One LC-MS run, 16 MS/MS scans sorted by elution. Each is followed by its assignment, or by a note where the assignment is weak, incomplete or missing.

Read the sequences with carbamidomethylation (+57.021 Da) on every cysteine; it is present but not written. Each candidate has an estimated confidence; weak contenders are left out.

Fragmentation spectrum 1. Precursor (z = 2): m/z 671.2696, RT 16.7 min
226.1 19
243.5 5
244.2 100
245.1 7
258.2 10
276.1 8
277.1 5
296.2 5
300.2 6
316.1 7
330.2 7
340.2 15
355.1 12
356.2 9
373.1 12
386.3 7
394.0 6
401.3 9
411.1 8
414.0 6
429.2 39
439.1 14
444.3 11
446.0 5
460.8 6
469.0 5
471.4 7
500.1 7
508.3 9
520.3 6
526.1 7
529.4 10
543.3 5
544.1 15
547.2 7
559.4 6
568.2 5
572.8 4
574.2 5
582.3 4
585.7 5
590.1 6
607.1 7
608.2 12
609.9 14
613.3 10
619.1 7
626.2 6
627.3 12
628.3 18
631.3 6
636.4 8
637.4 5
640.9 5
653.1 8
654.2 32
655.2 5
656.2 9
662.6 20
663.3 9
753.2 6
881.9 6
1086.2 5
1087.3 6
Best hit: AGQGM[+15.9949]EMTEDEK
Probability correct: 75%
Other candidates: AGQGMEM[+15.9949]TEDEK (15%)
Same sequence; the site is what is uncertain.
Assignments under the best match:
276.1	y2
520.3	y4
543.3	y9^2+
590.1	b6
258.2	y2-18
373.1	y3-18
296.2	b4-18
444.3	b5-17
662.6	prec-18^2+

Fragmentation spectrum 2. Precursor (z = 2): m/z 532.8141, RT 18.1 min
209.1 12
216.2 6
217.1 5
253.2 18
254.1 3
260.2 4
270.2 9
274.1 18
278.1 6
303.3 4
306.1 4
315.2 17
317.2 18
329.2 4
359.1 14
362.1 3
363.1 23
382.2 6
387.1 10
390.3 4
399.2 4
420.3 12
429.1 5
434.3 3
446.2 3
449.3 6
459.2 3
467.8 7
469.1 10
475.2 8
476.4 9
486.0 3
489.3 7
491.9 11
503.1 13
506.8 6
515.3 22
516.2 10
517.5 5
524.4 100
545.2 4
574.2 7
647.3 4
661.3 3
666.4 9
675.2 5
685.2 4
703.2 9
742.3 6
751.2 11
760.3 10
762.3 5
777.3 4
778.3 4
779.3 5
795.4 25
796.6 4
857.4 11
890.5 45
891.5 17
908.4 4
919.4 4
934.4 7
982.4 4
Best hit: IREYISKR
Probability correct: 99%
Assignments:
303.3	y2
390.3	y3
666.4	y5
795.4	y6
476.4	y7^2+
270.2	b2
399.2	b3
762.3	b6
890.5	b7
777.3	y6-18
934.4	y7-17
253.2	b2-17
382.2	b3-17
545.2	b4-17
647.3	a5
796.6	y6 isotope
891.5	b7 isotope

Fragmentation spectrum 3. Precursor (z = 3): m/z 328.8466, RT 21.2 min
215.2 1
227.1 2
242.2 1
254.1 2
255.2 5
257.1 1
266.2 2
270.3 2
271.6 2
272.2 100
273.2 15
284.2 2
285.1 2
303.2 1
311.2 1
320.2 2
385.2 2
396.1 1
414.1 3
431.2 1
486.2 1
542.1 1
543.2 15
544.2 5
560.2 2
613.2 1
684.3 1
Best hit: SAAAAFYKR
Probability correct: 90%
Assignments:
414.1	y7^2+
285.1	y2-18

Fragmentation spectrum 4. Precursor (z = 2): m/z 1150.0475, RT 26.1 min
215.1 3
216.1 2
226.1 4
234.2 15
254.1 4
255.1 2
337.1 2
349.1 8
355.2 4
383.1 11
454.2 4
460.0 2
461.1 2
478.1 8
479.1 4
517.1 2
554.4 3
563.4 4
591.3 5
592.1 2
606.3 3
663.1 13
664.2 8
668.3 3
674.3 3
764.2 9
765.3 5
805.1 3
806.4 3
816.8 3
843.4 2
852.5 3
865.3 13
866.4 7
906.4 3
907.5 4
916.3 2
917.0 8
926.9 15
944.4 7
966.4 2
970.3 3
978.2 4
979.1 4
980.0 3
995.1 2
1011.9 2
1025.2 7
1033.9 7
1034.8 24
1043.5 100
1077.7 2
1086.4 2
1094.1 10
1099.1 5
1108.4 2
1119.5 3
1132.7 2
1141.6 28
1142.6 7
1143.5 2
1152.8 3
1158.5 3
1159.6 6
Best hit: ITPGVEAHTHDYITTGQEDSK
Probability correct: 99%
Assignments:
234.2	y2
349.1	y3
478.1	y4
606.3	y5
663.1	y6
764.2	y7
865.3	y8
215.1	b2
668.3	b7
906.4	b9
1043.5	b10
1158.5	b11
460.0	y4-18
664.2	y6 isotope
765.3	y7 isotope
866.4	y8 isotope

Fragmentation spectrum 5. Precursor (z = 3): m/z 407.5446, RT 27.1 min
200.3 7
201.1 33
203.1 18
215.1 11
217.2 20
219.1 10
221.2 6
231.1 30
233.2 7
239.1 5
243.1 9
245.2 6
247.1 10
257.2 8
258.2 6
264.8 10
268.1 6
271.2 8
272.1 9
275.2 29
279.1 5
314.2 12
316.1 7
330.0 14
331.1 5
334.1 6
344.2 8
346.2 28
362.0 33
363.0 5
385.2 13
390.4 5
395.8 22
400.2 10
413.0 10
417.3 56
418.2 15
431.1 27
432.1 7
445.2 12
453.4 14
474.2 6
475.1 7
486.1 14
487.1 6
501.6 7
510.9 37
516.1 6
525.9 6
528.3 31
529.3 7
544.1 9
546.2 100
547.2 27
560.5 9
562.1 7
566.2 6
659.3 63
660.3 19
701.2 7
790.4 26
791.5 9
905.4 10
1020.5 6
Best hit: TVDDMIEAAKK
Probability correct: 99%
Assignments:
275.2	y2
346.2	y3
417.3	y4
546.2	y5
659.3	y6
790.4	y7
395.8	y7^2+
905.4	y8
453.4	y8^2+
1020.5	y9
510.9	y9^2+
560.5	y10^2+
201.1	b2
316.1	b3
431.1	b4
562.1	b5
257.2	y2-18
400.2	y4-17
413.0	b4-18
544.1	b5-18
418.2	y4 isotope
432.1	b4 isotope
547.2	y5 isotope
660.3	y6 isotope
791.5	y7 isotope

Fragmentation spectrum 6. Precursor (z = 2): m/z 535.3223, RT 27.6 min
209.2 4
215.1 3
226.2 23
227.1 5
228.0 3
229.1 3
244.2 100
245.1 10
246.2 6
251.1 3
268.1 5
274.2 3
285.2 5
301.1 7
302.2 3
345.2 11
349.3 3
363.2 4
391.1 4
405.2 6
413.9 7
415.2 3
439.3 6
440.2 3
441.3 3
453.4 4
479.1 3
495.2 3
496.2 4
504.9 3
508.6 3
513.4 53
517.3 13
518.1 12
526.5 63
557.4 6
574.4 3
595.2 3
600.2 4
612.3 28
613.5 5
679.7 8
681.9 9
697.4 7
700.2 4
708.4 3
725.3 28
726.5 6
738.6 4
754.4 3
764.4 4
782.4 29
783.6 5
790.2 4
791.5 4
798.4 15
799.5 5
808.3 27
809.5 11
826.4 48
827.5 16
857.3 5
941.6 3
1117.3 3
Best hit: QRLDVLTPK
Probability correct: 99%
Assignments:
244.2	y2
345.2	y3
557.4	y5
941.6	y8
285.2	b2
513.4	b4
612.3	b5
725.3	b6
826.4	b7
226.2	y2-18
441.3	y4-17
268.1	b2-17
495.2	b4-18
496.2	b4-17
708.4	b6-17
808.3	b7-18
697.4	a6
798.4	a7
526.5	prec-18^2+
726.5	b6 isotope
827.5	b7 isotope

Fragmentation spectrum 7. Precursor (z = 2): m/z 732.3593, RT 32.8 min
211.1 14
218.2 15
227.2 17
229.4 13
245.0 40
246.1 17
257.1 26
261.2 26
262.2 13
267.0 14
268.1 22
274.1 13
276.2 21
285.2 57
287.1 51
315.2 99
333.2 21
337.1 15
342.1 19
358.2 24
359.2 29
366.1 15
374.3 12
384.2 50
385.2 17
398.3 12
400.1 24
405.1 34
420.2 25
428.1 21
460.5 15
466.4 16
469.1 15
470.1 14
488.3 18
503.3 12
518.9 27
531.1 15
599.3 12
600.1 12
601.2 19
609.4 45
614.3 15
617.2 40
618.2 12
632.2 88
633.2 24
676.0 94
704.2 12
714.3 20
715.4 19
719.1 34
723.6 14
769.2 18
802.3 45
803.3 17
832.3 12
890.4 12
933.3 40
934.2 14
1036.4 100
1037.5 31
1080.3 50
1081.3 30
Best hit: IPGCPGLHPDSWK
Probability correct: 99%
Assignments:
333.2	y2
420.2	y3
632.2	y5
769.2	y6
1036.4	y9
518.9	y9^2+
676.0	y12^2+
211.1	b2
268.1	b3
428.1	b4
832.3	b8
315.2	y2-18
614.3	y5-18
400.1	a4
723.6	prec-18^2+
633.2	y5 isotope
1037.5	y9 isotope

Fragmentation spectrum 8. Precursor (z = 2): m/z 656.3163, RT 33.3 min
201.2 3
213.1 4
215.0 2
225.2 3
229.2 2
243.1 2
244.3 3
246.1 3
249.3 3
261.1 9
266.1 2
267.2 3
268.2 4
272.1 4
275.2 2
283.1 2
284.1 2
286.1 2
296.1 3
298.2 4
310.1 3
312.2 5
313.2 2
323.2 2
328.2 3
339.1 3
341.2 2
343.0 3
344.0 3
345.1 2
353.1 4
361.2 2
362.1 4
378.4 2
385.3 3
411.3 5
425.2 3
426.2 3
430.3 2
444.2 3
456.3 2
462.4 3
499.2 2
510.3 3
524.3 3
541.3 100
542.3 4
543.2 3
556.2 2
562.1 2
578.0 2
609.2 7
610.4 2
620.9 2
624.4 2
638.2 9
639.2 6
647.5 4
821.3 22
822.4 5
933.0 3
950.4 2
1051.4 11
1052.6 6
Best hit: LM[+15.9949]TEPDFTSVR
Probability correct: 99%
Assignments:
361.2	y3
609.2	y5
821.3	y7
950.4	y8
1051.4	y9
261.1	b2
362.1	b3
444.2	y4-18
243.1	b2-18
610.4	y5 isotope
1052.6	y9 isotope

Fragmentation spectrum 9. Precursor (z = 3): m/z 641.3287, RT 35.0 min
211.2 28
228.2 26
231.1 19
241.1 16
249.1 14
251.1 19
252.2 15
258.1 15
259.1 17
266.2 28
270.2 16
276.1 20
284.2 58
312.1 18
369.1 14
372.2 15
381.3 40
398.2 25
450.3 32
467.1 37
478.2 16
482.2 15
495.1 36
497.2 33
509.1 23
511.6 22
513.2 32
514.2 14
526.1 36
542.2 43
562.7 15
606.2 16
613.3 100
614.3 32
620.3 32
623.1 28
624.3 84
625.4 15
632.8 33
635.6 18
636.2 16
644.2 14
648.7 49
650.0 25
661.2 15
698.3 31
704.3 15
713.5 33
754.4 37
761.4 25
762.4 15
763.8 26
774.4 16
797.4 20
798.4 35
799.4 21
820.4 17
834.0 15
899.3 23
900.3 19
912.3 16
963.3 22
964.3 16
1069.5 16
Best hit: ARPGDM[+15.9949]GFDVVHLNLHK
Probability correct: 99%
Assignments:
284.2	y2
624.3	y5
761.4	y6
381.3	y6^2+
713.5	y12^2+
228.2	b2
497.2	b5
249.1	b5^2+
644.2	b6
963.3	b9
482.2	b9^2+
650.0	b12^2+
763.8	b14^2+
266.2	y2-18
211.2	b2-17
754.4	b14-18^2+
635.6	prec-18^3+
625.4	y5 isotope
762.4	y6 isotope
964.3	b9 isotope

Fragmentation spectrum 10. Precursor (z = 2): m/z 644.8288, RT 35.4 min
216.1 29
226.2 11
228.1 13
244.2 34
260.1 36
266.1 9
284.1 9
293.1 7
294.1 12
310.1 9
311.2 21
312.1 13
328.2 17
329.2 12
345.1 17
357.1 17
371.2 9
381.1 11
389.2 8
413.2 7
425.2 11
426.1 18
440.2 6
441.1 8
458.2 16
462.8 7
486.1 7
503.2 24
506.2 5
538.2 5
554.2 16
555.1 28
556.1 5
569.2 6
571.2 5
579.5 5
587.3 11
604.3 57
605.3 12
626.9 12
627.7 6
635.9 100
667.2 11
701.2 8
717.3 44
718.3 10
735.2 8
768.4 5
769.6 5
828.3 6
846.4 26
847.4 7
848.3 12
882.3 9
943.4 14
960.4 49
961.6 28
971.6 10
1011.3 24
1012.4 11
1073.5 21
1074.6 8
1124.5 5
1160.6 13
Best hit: MPVILTDENEK
Probability correct: 90%
Assignments:
735.2	y6
848.3	y7
579.5	y10^2+
328.2	b3
441.1	b4
554.2	b5
943.4	y8-18
310.1	b3-18
1124.5	b10-18
413.2	a4
635.9	prec-18^2+

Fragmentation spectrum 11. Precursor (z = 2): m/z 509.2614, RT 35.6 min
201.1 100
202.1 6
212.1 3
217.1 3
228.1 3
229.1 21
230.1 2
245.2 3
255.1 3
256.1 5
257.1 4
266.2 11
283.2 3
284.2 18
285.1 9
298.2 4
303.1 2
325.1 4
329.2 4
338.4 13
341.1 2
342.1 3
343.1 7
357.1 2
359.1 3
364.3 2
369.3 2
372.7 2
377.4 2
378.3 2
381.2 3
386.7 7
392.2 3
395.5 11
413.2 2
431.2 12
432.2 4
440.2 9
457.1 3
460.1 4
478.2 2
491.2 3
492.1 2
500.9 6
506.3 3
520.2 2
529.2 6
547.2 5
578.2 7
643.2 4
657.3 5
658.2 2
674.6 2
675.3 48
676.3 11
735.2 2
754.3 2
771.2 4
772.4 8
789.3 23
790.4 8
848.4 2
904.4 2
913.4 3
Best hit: DINPFFHK
Probability correct: 99%
Assignments:
284.2	y2
431.2	y3
578.2	y4
675.3	y5
338.4	y5^2+
789.3	y6
395.5	y6^2+
229.1	b2
343.1	b3
440.2	b4
266.2	y2-18
413.2	y3-18
657.3	y5-18
772.4	y6-17
325.1	b3-18
201.1	a2
432.2	y3 isotope
676.3	y5 isotope
790.4	y6 isotope

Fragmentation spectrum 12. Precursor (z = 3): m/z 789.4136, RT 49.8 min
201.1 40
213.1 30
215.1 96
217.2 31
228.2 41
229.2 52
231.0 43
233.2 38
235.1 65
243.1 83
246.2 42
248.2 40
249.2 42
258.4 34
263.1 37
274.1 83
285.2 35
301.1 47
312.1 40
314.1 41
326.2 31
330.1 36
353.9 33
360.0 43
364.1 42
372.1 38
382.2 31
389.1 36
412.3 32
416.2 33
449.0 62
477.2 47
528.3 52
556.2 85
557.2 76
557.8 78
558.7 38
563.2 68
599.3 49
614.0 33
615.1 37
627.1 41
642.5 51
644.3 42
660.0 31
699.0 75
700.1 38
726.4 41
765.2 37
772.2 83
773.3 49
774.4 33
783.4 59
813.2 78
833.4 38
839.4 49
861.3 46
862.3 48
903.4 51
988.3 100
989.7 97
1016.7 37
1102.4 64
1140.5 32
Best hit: RLSGGGAVYHDLGNLNFSFITK
Probability correct: 90%
Assignments:
248.2	y2
1140.5	y10
528.3	b6
599.3	b7
861.3	b9
642.5	b13^2+
813.2	b16^2+
614.0	b12^2+ or y16^3+

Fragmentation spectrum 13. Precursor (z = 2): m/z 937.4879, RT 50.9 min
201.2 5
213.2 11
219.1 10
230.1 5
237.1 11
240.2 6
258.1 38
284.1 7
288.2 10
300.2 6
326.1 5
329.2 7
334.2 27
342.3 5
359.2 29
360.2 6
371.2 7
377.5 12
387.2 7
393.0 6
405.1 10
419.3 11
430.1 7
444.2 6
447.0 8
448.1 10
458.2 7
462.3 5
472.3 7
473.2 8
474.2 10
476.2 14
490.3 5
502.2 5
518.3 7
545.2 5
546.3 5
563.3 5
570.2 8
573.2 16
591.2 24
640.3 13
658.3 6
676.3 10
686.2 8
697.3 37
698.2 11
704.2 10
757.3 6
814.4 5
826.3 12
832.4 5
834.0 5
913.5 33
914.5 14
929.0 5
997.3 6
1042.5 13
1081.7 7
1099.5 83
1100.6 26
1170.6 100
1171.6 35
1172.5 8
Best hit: TGVFADIAGESEGPAIALR
Probability correct: 99%
Assignments:
288.2	y2
359.2	y3
472.3	y4
640.3	y6
697.3	y7
826.3	y8
913.5	y9
1042.5	y10
1099.5	y11
1170.6	y12
258.1	b3
405.1	b4
476.2	b5
591.2	b6
704.2	b7
832.4	b9
240.2	b3-18
387.2	b4-18
458.2	b5-18
573.2	b6-18
686.2	b7-18
757.3	b8-18
814.4	b9-18
230.1	a3
563.3	a6
676.3	a7
448.1	a5 or y9-18^2+
360.2	y3 isotope
698.2	y7 isotope
914.5	y9 isotope
1100.6	y11 isotope
1171.6	y12 isotope

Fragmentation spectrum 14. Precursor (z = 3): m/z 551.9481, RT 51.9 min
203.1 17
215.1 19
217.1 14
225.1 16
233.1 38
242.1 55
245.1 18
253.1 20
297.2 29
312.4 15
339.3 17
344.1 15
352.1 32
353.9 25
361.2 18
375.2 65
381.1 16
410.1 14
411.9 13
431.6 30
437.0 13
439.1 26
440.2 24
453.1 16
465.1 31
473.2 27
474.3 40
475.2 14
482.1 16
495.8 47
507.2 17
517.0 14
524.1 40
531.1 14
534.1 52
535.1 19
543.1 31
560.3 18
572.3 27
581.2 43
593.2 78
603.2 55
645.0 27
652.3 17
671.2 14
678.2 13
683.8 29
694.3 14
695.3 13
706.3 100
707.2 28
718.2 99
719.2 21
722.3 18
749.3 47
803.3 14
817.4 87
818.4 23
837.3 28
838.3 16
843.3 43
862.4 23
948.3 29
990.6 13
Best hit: HDVLQLMVDEVAER
Probability correct: 99%
Assignments:
375.2	y3
474.3	y4
603.2	y5
718.2	y6
817.4	y7
948.3	y8
531.1	y9^2+
253.1	b2
352.1	b3
465.1	b4
233.1	b4^2+
593.2	b5
297.2	b5^2+
706.3	b6
353.9	b6^2+
837.3	b7
410.1	b7-18^2+
225.1	a2
475.2	y4 isotope
707.2	b6 isotope
719.2	y6 isotope
818.4	y7 isotope
838.3	b7 isotope

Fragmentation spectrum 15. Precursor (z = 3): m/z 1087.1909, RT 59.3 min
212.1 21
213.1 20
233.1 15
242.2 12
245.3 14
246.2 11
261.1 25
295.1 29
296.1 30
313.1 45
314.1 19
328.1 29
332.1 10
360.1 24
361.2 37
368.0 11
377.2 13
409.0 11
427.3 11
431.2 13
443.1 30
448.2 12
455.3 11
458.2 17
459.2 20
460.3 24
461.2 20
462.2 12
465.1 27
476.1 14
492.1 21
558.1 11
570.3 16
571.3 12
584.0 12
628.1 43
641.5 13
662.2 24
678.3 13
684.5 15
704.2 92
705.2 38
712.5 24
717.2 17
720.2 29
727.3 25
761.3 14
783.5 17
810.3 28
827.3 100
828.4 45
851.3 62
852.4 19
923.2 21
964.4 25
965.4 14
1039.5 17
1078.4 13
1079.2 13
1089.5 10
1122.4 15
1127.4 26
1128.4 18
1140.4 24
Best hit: ARDVQAADPDTLPNTYLQYYLFPDDMVK
Probability correct: 99%
Assignments:
377.2	y3
492.1	y4
704.2	y6
851.3	y7
964.4	y8
1127.4	y9
570.3	b5
827.3	b8
1039.5	b10
1140.4	b11
783.5	b15^2+
360.1	y3-17
810.3	b8-17
1122.4	b11-18
705.2	y6 isotope
828.4	b8 isotope
852.4	y7 isotope
965.4	y8 isotope
1128.4	y9 isotope

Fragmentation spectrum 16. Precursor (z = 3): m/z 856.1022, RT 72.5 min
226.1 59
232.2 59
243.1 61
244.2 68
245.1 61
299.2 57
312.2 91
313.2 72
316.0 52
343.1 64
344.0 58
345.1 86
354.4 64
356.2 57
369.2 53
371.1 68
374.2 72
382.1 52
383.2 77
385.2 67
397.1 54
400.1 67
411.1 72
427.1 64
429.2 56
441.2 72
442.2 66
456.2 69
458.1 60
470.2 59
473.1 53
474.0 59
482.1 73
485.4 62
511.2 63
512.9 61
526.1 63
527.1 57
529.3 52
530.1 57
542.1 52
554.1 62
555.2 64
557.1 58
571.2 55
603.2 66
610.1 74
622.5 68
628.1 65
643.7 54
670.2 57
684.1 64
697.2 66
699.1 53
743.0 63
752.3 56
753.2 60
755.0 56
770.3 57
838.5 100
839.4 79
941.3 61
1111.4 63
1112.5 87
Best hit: NLALPLDSEAMANLTYTSGTTGTPK
Probability correct: 60%
Assignments:
244.2	y2
345.1	y3
299.2	b3
1111.4	b22^2+

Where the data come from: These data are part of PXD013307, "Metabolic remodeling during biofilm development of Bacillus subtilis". The sample under study is from Bacillus subtilis subsp. subtilis NCIB 3610 = ATCC 6051 = DSM 10. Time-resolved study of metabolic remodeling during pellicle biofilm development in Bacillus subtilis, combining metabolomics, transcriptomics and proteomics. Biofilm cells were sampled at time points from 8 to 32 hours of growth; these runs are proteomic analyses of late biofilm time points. Sample details: strain: NCIB 3610; material: pellicle biofilm cells; time: 28 h. Digestion: trypsin. Spectra were acquired by HCD fragmentation. Fragments were measured at unit resolution, so match them within 0.5 m/z.